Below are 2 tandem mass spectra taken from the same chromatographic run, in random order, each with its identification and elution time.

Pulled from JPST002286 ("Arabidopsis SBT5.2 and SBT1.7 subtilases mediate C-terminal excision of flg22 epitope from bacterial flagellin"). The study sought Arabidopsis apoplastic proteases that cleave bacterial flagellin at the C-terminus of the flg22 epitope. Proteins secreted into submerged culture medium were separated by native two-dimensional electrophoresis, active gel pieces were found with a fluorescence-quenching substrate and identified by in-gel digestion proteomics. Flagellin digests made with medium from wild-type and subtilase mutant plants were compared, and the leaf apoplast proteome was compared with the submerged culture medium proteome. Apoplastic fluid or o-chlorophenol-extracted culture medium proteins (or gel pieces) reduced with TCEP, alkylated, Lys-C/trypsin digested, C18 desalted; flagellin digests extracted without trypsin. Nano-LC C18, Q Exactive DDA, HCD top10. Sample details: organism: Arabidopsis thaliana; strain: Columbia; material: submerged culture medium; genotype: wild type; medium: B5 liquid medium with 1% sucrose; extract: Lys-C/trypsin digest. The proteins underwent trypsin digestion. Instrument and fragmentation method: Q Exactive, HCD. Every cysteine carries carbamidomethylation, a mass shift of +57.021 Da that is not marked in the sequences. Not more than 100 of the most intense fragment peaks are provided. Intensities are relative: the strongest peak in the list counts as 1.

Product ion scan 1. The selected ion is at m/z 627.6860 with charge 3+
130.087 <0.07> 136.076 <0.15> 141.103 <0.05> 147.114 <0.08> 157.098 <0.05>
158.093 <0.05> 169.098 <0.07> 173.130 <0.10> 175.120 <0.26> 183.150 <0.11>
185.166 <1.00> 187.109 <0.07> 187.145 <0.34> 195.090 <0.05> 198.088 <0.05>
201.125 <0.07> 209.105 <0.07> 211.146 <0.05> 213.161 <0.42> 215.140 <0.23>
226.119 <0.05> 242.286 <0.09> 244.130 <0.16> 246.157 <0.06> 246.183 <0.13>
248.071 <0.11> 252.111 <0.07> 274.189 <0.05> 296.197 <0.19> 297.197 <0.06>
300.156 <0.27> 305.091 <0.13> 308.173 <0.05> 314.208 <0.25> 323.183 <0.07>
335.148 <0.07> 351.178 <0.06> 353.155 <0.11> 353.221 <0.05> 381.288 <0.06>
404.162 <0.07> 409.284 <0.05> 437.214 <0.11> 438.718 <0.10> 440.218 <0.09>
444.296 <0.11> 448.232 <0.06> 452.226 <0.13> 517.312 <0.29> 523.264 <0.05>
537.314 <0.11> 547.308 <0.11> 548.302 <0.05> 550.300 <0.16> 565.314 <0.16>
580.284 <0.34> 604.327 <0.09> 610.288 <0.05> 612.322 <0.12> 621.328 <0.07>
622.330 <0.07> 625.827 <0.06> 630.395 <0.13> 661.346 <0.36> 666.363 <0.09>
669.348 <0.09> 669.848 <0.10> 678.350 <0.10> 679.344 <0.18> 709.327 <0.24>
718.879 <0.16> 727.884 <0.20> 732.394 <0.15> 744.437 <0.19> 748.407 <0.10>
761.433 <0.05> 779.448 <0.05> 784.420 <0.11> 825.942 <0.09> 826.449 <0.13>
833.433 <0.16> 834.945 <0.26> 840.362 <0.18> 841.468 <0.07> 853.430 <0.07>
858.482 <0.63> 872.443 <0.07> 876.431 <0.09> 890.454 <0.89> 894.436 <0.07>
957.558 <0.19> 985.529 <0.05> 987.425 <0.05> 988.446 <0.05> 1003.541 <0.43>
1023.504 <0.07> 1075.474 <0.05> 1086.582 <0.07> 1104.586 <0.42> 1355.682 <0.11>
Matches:
#1 LVTLVGGHTIGTAGCGLVR, 99%
Identified fragments:
y1 +R: 175.120
y2 +V: 274.189
y4 +GL: 444.296
y5 +C: 604.327
y6 +G: 661.346
y8 +TA: 833.433
y9 +G: 890.454
y10 +I: 1003.541
y11 +T: 1104.586
y12^2 +H: 621.328
y14 +GG: 1355.682
y14^2: 678.350
y15^2 +V: 727.884
y16^2 +L: 784.420
y17^2 +T: 834.945
b2 +LV: 213.161
b3 +T: 314.208
y1-NH3: 158.093
y9-H2O: 872.443
y9-NH3^2: 437.214
y10-H2O: 985.529
y11-H2O: 1086.582
y12-H2O^2: 612.322
y14-H2O^2: 669.348
y15-H2O^2: 718.879
y17-H2O^2: 825.942
b3-H2O: 296.197
b4-H2O: 409.284
a2: 185.166
int VG: 157.098
int VT-CO: 173.130
int TL-CO: 187.145
int GH: 195.090
int VT: 201.125
int TL: 215.140
int GGH: 252.111
int VGGH: 351.178
y14-H2O^2 M+1: 669.848
y17-H2O^2 M+1: 826.449
Retention time: 43.6 min

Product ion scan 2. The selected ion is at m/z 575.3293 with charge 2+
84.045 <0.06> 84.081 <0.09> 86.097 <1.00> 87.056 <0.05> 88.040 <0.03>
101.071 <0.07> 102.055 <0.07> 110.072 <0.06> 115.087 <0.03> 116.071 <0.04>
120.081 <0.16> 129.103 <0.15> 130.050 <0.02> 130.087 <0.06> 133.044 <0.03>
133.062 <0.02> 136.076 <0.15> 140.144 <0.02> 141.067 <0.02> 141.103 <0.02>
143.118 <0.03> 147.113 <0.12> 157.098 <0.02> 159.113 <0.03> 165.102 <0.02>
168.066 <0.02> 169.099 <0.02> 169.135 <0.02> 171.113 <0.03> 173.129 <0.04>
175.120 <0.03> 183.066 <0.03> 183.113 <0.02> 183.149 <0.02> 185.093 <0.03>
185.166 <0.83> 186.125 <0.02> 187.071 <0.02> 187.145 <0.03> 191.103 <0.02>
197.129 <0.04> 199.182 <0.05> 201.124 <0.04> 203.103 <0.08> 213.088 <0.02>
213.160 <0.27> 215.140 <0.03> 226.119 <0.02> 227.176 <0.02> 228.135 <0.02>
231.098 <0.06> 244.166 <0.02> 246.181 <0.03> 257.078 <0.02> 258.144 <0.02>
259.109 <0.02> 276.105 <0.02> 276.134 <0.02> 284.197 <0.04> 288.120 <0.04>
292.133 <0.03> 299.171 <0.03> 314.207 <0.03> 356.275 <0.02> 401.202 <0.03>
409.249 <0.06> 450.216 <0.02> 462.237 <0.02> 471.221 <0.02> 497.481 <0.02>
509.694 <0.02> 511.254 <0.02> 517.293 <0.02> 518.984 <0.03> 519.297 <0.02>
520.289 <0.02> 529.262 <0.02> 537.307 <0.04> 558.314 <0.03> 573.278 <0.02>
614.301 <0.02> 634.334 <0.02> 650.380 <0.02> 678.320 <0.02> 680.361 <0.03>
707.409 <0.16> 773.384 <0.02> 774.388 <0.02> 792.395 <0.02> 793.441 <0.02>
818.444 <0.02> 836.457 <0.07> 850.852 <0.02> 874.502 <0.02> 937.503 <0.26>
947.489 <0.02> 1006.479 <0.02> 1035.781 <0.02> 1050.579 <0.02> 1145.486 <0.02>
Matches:
#1 VITEGLQYVK, 99%
Identified fragments:
y1 +K: 147.113
y2 +V: 246.181
y3 +Y: 409.249
y4 +Q: 537.307
y5 +L: 650.380
y6 +G: 707.409
y7 +E: 836.457
y8 +T: 937.503
y9 +I: 1050.579
b2 +VI: 213.160
b3 +T: 314.207
y1-H2O: 129.103
y1-NH3: 130.087
y4-H2O: 519.297
y7-H2O: 818.444
a2: 185.166
int GL-CO: 143.118
int GL: 171.113
int EG: 187.071
int IT-CO: 187.145
int IT-H2O: 197.129
int TE-CO: 203.103
int TE-H2O: 213.088
int IT: 215.140
int TE: 231.098
int TEG: 288.120
int GLQ: 299.171
int ITEG: 401.202
int GLQY: 462.237
E-H2O immonium: 84.045
K-NH3 immonium: 84.081
L/I immonium: 86.097
Q immonium: 101.071
E immonium: 102.055
Y immonium: 136.076
Retention time: 35.5 min